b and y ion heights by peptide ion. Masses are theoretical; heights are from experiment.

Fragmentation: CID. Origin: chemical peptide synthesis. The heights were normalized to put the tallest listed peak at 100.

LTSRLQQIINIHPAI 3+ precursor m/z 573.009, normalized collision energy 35
215.139	3	b(2)
300.192	2	y(3)
389.235	2	y(7)(2+)
414.240	6	b(7)(2+)
437.251	2	y(4)
458.272	2	b(4)
470.782	9	b(8)(2+)
509.806	2	y(9)(2+)
527.324	6	b(9)(2+)
550.335	5	y(5)
640.888	3	b(11)(2+)
664.378	9	y(6)
699.415	2	b(6)
709.417	4	b(12)(2+)
751.944	15	y(13)(2+)
757.944	2	b(13)(2+)
777.462	12	y(7)
793.462	100	b(14)(2+)
802.468	4	y(14)(2+)
827.473	9	b(7)
890.546	2	y(8)
940.557	2	b(8)

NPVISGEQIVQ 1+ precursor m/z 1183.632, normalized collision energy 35
424.255	3	b(4)
487.287	1	y(4)
511.287	2	b(5)
673.352	2	y(6)
697.352	11	b(7)
760.384	10	y(7)
825.410	23	b(8)
873.468	10	y(8)
938.494	83	b(9)
972.536	2	y(9)
1037.563	100	b(10)
1069.589	10	y(10)

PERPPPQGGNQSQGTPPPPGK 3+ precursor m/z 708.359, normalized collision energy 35
227.103	1	b(2)
296.676	2	y(6)(2+)
301.187	10	y(3)
383.204	31	b(3)
398.240	22	y(4)
401.714	3	b(7)(2+)
430.225	2	b(8)(2+)
458.735	2	b(9)(2+)
480.257	1	b(4)
483.256	2	y(10)(2+)
495.293	19	y(5)
515.757	8	b(10)(2+)
577.309	1	b(5)
579.786	39	b(11)(2+)
592.345	100	y(6)
623.302	26	b(12)(2+)
632.818	2	y(13)(2+)
661.328	3	y(14)(2+)
674.362	2	b(6)
687.331	46	b(13)(2+)
693.393	14	y(7)
715.842	3	b(14)(2+)
750.414	34	y(8)
766.366	98	b(15)(2+)
773.884	5	y(16)(2+)
802.421	10	b(7)
814.892	13	b(16)(2+)
822.410	3	y(17)(2+)
859.442	3	b(8)
863.419	19	b(17)(2+)
870.937	80	y(18)(2+)
878.473	12	y(9)
911.945	18	b(18)(2+)
916.464	5	b(9)
948.987	7	y(19)(2+)
960.472	2	b(19)(2+)
965.505	25	y(10)
988.982	6	b(20)(2+)
1013.509	3	y(20)(2+)
1030.506	5	b(10)
1093.564	3	y(11)
1158.565	3	b(11)
1245.597	2	b(12)
1321.650	2	y(14)
1531.725	1	b(15)

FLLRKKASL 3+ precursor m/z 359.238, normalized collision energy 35
132.102	1	y(1)
261.160	7	b(2)
351.735	3	y(6)(2+)
393.771	1	b(6)(2+)
408.277	100	y(7)(2+)
429.290	2	b(7)(2+)
464.819	63	y(8)(2+)
472.806	15	b(8)(2+)